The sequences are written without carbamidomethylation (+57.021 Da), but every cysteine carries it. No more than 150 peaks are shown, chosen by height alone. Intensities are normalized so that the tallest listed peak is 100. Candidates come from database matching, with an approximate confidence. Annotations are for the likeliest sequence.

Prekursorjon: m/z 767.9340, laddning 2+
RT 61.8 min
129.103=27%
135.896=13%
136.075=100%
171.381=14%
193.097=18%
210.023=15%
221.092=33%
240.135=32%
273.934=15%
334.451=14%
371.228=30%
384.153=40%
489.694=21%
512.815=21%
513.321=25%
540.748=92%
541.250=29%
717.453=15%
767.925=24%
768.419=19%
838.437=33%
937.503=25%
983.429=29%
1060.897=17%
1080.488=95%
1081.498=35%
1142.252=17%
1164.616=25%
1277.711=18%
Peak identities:
129.10	y1-H2O
240.14	b2-H2O
371.23	b3
767.93	p++
838.44	y8
937.50	y9
1164.62	y11
1277.71	y12
Peptide call: EKLNLVSPHVAAEK
Match confidence: probable
Modified residues: none; Mass error: +1.3 ppm; Explained intensity: 24%; Cleavages seen: 4 of 13; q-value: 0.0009; Stretches of unproven order: E1-K2, N4-L5, S7-K14

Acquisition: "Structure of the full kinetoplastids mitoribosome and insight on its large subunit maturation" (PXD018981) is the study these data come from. Species listed for the study: Leishmania tarentolae and Trypanosoma cruzi cruzi. Proteolysis: trypsin. Spectrometer: Q Exactive.